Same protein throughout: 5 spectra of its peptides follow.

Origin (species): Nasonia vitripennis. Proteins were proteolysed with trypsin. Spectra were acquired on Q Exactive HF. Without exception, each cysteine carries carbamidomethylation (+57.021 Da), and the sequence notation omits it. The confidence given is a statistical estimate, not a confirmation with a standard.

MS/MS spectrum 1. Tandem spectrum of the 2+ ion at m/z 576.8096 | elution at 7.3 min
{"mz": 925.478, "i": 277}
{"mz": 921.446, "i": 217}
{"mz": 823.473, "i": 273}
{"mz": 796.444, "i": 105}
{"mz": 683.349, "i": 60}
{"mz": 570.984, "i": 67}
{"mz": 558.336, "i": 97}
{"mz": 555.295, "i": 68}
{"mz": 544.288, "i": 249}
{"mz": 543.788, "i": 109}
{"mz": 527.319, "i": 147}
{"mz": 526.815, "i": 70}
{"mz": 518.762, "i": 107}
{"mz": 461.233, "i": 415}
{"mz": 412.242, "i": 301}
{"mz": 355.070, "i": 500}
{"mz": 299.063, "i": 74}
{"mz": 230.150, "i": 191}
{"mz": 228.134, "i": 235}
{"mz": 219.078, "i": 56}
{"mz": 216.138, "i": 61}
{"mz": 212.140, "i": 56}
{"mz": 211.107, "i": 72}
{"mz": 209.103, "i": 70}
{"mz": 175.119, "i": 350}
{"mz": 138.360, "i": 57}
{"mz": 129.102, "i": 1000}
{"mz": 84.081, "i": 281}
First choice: VQELQKHDR (prob. 99%)
Peak identities: 175.119 [y1]; 555.295 [y4]; 683.349 [y5]; 796.444 [y6]; 925.478 [y7]; 228.134 [b2]; 518.762 [y8-NH3++]; 211.107 [b2-NH3]; 84.081 [immonium K-NH3]

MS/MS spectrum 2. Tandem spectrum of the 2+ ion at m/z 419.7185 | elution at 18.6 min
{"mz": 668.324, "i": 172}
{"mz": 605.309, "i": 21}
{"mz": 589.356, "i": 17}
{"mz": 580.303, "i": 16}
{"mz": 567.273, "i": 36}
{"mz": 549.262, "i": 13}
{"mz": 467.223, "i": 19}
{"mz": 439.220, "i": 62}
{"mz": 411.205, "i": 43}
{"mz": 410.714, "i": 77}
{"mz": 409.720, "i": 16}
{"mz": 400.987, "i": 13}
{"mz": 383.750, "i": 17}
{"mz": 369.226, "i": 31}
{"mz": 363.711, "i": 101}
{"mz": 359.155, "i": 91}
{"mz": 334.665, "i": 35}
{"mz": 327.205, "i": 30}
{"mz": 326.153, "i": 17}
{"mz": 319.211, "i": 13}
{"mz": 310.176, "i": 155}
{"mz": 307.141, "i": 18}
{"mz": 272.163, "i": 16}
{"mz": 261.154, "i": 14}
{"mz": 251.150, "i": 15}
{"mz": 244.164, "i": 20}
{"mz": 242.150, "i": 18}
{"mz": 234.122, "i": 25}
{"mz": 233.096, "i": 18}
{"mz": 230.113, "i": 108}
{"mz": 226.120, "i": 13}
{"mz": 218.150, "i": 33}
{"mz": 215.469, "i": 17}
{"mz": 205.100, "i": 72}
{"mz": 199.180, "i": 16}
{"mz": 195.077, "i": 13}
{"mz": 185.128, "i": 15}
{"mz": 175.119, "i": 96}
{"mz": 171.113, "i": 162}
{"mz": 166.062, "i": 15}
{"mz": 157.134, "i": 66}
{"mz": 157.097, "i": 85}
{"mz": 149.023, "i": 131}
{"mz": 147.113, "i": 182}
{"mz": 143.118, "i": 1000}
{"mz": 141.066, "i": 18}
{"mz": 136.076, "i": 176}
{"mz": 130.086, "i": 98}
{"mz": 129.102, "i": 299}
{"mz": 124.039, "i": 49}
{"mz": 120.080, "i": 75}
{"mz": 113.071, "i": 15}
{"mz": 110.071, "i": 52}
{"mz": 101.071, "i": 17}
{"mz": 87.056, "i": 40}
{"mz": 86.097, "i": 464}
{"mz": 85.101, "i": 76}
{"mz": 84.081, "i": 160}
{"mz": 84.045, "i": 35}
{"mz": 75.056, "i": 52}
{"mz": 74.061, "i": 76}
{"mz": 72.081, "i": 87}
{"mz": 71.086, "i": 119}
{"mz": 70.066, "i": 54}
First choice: GITQEYK (prob. 99%)
Peak identities: 147.113 [y1]; 310.176 [y2]; 439.220 [y3]; 567.273 [y4]; 668.324 [y5]; 334.665 [y5++]; 171.113 [b2]; 272.163 [b3]; 129.102 [y1-H2O]; 130.086 [y1-NH3]; 549.262 [y4-H2O]; 326.153 [y5-NH3++]; 143.118 [a2]; 244.164 [a3]; 410.714 [precursor-H2O++]; 411.205 [precursor-NH3++]; 230.113 [int. TQ]; 359.155 [int. TQE]; 74.061 [immonium T]; 84.045 [immonium E-H2O]; 84.081 [immonium K-NH3]; 86.097 [immonium L/I]; 101.071 [immonium Q]; 136.076 [immonium Y]

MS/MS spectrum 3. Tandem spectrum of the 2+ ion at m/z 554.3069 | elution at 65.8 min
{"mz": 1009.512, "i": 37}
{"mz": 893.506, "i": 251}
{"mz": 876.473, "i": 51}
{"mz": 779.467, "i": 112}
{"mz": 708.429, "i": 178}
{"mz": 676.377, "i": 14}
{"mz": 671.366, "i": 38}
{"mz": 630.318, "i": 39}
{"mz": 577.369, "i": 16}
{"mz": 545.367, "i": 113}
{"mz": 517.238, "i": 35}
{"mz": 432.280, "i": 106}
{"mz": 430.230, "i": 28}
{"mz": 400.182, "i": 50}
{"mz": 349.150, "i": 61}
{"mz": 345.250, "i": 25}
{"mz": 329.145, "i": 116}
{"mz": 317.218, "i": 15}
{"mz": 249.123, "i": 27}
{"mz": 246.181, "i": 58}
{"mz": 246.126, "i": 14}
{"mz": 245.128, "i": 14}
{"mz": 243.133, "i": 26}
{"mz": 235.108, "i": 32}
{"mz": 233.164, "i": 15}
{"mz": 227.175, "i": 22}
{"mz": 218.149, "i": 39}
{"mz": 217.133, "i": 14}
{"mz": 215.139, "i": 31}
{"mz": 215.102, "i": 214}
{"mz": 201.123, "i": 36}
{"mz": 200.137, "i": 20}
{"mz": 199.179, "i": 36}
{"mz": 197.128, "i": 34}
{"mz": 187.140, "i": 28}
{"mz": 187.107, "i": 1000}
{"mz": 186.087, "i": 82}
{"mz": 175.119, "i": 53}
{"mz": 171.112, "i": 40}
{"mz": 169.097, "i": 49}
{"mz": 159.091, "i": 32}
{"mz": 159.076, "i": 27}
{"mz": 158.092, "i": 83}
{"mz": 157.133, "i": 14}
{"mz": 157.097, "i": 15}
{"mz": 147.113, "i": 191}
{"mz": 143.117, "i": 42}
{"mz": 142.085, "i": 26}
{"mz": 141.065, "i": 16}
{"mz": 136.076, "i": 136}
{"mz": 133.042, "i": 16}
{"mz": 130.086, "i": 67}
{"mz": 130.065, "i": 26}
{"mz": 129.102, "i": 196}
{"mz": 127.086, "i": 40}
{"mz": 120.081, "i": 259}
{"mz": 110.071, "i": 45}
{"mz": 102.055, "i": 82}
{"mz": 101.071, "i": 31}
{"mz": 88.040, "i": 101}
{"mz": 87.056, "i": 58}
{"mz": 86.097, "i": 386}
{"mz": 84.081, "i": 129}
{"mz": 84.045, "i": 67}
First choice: DVNAYLSVVK (prob. 99%)
Peak identities: 147.113 [y1]; 246.181 [y2]; 345.250 [y3]; 432.280 [y4]; 545.367 [y5]; 708.429 [y6]; 779.467 [y7]; 893.506 [y8]; 215.102 [b2]; 329.145 [b3]; 400.182 [b4]; 129.102 [y1-H2O]; 130.086 [y1-NH3]; 876.473 [y8-NH3]; 88.040 [a1]; 187.107 [a2]; 158.092 [int. NA-CO]; 186.087 [int. NA]; 201.123 [int. LS]; 235.108 [int. AY]; 349.150 [int. NAY]; 84.081 [immonium K-NH3]; 86.097 [immonium L/I]; 87.056 [immonium N]; 136.076 [immonium Y]

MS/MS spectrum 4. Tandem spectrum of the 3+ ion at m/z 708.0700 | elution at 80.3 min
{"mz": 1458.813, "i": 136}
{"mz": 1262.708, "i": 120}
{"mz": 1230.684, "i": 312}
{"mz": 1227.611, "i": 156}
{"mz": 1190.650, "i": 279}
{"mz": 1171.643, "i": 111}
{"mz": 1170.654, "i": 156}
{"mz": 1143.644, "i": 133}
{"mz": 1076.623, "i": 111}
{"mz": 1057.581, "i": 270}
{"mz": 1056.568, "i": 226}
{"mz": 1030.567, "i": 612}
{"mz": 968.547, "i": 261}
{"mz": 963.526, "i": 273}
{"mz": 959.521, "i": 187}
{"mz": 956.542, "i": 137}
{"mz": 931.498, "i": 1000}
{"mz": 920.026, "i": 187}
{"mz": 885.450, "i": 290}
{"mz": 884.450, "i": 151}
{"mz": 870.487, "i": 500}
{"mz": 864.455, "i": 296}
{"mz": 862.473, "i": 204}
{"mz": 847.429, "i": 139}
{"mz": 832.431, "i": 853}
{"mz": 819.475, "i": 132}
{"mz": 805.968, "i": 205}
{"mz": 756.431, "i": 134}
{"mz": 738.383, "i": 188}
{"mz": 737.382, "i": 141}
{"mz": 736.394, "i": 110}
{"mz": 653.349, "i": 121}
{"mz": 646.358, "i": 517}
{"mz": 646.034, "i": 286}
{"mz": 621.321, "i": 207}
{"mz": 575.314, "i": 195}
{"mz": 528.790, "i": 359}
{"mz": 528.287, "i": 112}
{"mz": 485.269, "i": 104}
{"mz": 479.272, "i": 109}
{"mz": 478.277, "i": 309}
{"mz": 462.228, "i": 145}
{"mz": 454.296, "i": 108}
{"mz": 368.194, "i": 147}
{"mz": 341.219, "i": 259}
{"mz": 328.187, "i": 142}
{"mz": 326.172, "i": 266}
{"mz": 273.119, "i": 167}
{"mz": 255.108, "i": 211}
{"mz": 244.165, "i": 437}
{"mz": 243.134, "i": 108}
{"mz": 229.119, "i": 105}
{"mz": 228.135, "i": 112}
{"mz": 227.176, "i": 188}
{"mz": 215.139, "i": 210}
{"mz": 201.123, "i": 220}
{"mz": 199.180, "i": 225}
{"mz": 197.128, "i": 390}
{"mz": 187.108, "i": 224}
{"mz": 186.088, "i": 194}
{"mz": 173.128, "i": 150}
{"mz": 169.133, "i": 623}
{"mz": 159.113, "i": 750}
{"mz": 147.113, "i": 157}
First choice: SVPVEVEVLLTHELVPHPK (prob. 99%)
Peak identities: 147.113 [y1]; 244.165 [y2]; 478.277 [y4]; 819.475 [y7]; 956.542 [y8]; 1057.581 [y9]; 1170.654 [y10]; 756.431 [y13++]; 805.968 [y14++]; 870.487 [y15++]; 920.026 [y16++]; 968.547 [y17++]; 646.034 [y17+++]; 187.108 [b2]; 862.473 [b16-H2O++]; 159.113 [a2]; 326.172 [int. PVE]; 328.187 [int. VEV]; 653.349 [int. PVEVEV]

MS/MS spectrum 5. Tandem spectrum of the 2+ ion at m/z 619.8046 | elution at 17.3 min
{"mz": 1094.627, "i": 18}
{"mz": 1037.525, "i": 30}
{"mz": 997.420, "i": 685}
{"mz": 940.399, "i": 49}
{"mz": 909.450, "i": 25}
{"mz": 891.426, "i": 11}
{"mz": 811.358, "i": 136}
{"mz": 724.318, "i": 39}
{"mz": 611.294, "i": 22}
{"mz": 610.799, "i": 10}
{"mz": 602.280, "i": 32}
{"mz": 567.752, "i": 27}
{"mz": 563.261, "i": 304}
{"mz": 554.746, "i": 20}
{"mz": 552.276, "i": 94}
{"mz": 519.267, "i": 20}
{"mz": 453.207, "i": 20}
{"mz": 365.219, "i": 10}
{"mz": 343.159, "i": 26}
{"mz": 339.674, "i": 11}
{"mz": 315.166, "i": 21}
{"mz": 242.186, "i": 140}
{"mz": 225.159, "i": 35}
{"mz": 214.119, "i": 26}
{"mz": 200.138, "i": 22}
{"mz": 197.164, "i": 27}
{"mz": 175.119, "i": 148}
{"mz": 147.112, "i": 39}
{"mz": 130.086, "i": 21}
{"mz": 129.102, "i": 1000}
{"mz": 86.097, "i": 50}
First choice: LKGESGDVYDR (prob. 99%)
Peak identities: 175.119 [y1]; 453.207 [y3]; 552.276 [y4]; 724.318 [y6]; 811.358 [y7]; 940.399 [y8]; 997.420 [y9]; 563.261 [y10++]; 242.186 [b2]; 554.746 [y10-NH3++]; 225.159 [b2-NH3]; 610.799 [precursor-H2O++]; 611.294 [precursor-NH3++]; 315.166 [int. KGE]; 86.097 [immonium L/I]

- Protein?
  Dolichyl-diphosphooligosaccharide--protein glycosyltransferase subunit 1 (100116460, A0A7M7J4Z7).

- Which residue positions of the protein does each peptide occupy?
  SVPVEVEVLLTHELVPHPK (121-139), DVNAYLSVVK (503-512), GITQEYK (513-519), LKGESGDVYDR (532-542), VQELQKHDR (543-551).

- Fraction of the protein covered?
  They account for 56 of the protein's 604 residues (9%).